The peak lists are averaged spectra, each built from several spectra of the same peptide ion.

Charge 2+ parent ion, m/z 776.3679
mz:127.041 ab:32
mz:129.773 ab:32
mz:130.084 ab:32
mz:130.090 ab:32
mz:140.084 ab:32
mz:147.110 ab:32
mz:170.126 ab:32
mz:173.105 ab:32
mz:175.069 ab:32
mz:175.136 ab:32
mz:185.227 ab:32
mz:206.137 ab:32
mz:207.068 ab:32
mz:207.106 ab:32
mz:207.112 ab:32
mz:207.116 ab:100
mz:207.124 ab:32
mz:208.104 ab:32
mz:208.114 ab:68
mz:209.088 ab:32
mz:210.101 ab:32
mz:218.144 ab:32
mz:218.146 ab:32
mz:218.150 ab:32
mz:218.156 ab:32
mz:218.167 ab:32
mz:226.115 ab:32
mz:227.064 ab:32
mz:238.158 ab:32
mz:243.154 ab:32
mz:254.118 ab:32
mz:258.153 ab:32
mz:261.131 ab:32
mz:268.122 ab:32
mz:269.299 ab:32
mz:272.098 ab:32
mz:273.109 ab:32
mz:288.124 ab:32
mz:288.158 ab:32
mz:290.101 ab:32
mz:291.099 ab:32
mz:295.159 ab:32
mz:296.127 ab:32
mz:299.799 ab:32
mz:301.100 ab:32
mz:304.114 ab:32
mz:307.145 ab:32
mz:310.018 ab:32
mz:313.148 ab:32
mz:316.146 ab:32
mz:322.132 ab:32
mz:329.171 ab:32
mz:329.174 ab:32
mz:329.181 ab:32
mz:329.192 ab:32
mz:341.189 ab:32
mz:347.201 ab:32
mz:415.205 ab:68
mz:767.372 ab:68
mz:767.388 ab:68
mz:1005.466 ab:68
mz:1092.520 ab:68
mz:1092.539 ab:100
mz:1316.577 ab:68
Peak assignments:
147.110,y1
218.150,y2
347.201,y3
1005.466,y11
1092.520,y12
226.115,b2
313.148,b3
130.084,y1-NH3
329.181,y3-H2O
208.104,b2-H2O
209.088,b2-NH3
296.127,b3-NH3
1316.577,b14-H2O
767.372,p-H2O^2
290.101,int(SDS)
322.132,int(SFS)
Assignment: QPSFSDSAATAAAEAK
Assignment confidence: strong, 90%
Modified residues: none | Chemical formula: C65H102N18O26 | Monoisotopic mass: 1550.7213 Da | Cleavages seen: 7 of 15 | Order not shown by the fragments: Q1-P2, D6-A13

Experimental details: Sample species: Zea mays. Fragmentation technique: CID.